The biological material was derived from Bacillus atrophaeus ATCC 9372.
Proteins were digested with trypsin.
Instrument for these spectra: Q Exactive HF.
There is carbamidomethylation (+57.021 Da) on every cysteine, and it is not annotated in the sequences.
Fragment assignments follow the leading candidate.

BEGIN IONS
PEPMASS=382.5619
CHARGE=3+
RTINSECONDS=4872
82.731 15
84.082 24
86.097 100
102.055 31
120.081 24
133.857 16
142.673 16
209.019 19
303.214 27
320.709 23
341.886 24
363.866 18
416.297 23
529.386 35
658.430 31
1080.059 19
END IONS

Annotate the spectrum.
y2 +RK	303.214
y3 +I	416.297
y4 +L	529.386
y5 +E	658.430
y5-H2O^2+	320.709
imm K-NH3	84.082
imm L/I	86.097
imm E	102.055

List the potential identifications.
- M[Oxidation]NILELIRK, very high

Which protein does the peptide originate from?
D-alanine aminotransferase (BATR1942_02460, A0ABN3Z7J8), residues 206 to 214.

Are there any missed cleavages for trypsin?
1; cleavage was missed after R8.

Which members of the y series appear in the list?
y2, y3, y4 and y5.